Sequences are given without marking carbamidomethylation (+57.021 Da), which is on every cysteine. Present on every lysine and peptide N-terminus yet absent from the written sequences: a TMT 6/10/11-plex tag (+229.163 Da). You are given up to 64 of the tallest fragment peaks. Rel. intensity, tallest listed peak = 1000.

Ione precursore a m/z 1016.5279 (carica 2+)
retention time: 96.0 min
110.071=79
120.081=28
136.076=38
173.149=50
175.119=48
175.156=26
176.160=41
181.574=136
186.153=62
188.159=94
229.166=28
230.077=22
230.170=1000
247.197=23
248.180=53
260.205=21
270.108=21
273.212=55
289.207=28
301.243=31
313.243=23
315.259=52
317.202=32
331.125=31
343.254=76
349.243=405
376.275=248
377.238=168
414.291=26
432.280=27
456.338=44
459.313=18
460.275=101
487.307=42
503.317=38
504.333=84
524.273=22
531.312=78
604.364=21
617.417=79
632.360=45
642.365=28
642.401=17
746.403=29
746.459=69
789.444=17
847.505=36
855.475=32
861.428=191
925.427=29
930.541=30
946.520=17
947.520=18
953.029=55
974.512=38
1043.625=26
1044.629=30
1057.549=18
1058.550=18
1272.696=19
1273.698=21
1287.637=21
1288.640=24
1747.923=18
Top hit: FM(+15.99)ATNDLM(+15.99)TELQK
Probability: 0.99
Mods: oxidation on M2 and oxidation on M8; Monoisotopic mass: 2031.0422 Da; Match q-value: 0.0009
Interpreted peaks: 120.081 = imm. F, 230.170 = tag ion, 331.125 = TND internal, 349.243 = a1, 376.275 = y1, 377.238 = b1, 460.275 = b2-CH4SO, 487.307 = y2-NH3, 504.333 = y2, 524.273 = b2, 531.312 = b3-CH4SO, 617.417 = y3, 632.360 = b4-CH4SO, 746.403 = b5-CH4SO, 746.459 = y4, 847.505 = y5, 861.428 = b6-CH4SO, 925.427 = b6, 930.541 = y6-CH4SO, 974.512 = b7-CH4SO, 1043.625 = y7-CH4SO, 1044.629 = y7-CH4SO iso1, 1272.696 = y9-CH4SO, 1273.698 = y9-CH4SO iso1

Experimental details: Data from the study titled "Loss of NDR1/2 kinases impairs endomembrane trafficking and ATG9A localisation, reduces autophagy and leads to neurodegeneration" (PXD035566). Derived from Mus musculus. Digestion enzyme: trypsin. Instrument used: Orbitrap Eclipse. Fragmentation used: HCD.